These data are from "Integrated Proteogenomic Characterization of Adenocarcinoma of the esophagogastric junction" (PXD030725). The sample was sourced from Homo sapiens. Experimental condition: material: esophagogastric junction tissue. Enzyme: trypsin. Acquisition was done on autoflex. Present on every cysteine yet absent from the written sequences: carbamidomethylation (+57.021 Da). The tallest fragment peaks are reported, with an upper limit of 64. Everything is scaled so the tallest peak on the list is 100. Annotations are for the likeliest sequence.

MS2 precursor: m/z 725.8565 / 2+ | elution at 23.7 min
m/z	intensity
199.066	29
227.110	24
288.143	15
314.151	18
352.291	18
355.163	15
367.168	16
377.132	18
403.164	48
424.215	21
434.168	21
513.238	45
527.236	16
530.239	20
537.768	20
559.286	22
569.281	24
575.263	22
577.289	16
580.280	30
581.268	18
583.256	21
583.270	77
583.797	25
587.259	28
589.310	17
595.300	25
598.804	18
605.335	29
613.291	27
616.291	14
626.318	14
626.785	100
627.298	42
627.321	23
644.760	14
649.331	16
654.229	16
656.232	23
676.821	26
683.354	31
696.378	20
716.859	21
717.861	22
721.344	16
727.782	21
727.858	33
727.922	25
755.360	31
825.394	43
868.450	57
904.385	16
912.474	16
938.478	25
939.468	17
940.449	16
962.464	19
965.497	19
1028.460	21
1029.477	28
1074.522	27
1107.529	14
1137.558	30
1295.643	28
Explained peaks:
m/z 227.11: y2 +AH
m/z 314.15: y3 +S
m/z 513.24: y6 +GAA
m/z 626.32: y7 +L
m/z 755.36: y8 +E
m/z 868.45: y9 +L
m/z 1028.46: y10 +C
m/z 626.79: y12++ +SH
m/z 583.27: b5
m/z 825.39: b7 +LE
m/z 938.48: b8 +L
m/z 1137.56: b11 +GAA
m/z 569.28: b11++
m/z 1295.64: b13 +SA
m/z 367.17: y4-H2O
m/z 716.86: precursor-H2O++
m/z 403.16: internal CLE
Leading candidate: VVSHCLELGAASAH
Estimated confidence: confident
Modifications: only the fixed ones
Chemical formula: C61H99N19O20S
Monoisotopic mass: 1449.7034 Da
Share of listed intensity explained: 38%
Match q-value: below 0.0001
From protein: 11-beta-hydroxysteroid dehydrogenase 1 (HSD11B1, P28845)
Taxon: Homo sapiens
Neutral mass: 1449.698 Da
Cleavage: one end was not made by the enzyme
Residues the ladder does not order: S3-H4, G9-A11